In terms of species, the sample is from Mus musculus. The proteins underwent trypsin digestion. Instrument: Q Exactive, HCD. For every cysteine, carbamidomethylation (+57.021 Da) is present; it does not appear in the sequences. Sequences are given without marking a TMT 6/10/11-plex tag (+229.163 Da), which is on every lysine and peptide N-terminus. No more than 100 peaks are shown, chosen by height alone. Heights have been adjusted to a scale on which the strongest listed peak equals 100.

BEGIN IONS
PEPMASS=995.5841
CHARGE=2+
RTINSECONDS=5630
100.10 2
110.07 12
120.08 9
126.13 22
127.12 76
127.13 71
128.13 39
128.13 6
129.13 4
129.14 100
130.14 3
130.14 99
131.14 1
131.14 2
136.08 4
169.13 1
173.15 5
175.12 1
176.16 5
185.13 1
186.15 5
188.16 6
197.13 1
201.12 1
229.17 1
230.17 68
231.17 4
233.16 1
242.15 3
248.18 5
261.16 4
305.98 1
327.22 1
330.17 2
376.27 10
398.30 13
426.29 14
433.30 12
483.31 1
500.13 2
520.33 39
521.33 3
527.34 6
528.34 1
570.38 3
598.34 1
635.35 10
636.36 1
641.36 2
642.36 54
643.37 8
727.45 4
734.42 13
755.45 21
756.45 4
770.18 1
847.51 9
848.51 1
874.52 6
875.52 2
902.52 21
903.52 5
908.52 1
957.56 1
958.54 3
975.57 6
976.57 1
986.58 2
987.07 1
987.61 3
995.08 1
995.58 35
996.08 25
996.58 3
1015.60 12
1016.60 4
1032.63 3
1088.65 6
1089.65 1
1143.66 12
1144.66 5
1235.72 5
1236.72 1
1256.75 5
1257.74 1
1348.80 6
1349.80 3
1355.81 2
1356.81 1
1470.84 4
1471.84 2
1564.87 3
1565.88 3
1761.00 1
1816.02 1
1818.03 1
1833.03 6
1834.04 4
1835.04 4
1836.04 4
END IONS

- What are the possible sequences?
  PVTDLFLQLVDSGK [confident]

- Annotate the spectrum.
  - y1, 376.27
- y2, 433.30
- y3, 520.33
- y4, 635.35
- y5, 734.42
- y6, 847.51
- y7, 975.57
- y8, 1088.65
- y9, 1235.72
- y10, 1348.80
- y12, 1564.87
- b1, 327.22
- b2, 426.29
- b3, 527.34
- b4, 642.36
- b5, 755.45
- b6, 902.52
- b7, 1015.60
- b8, 1143.66
- b9, 1256.75
- b10, 1355.81
- b11, 1470.84
- y7-H2O, 957.56
- y7-NH3, 958.54
- a2, 398.30
- a5, 727.45
- a6, 874.52
- a7, 987.61
- parent-H2O^2, 986.58
- parent^2, 995.58
- internal VT, 201.12
- internal LF-CO, 233.16
- internal LQ, 242.15
- internal LF, 261.16
- internal TDL, 330.17
- imm(F), 120.08
- tag ion, 230.17
- reporter ion, 126.13
- reporter ion, 127.12
- reporter ion, 127.13
- reporter ion, 128.13
- reporter ion, 128.13
- reporter ion, 129.13
- reporter ion, 129.14
- reporter ion, 130.14
- reporter ion, 130.14
- reporter ion, 131.14
- reporter ion, 131.14
- tag ion isotope, 231.17
- y3 isotope, 521.33
- b3 isotope, 528.34
- y4 isotope, 636.36
- b4 isotope, 643.37
- b5 isotope, 756.45
- y6 isotope, 848.51
- a6 isotope, 875.52
- b6 isotope, 903.52
- y7 isotope, 976.57
- parent-H2O^2 isotope, 987.07
- parent^2 isotope, 996.08
- parent^2 2nd isotope, 996.58
- b7 isotope, 1016.60
- y8 isotope, 1089.65
- b8 isotope, 1144.66
- y9 isotope, 1236.72
- b9 isotope, 1257.74
- y10 isotope, 1349.80
- b10 isotope, 1356.81
- b11 isotope, 1471.84
- y12 isotope, 1565.88

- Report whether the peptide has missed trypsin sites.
  No site was missed.

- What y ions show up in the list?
  y1, y2, y3, y4, y5, y6, y7, y8, y9, y10 and y12.

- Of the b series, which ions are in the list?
  b1, b2, b3, b4, b5, b6, b7, b8, b9, b10 and b11.

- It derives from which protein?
  Leucine-rich PPR motif-containing protein, mitochondrial (Lrpprc, Q6PB66), residues 1251 to 1264.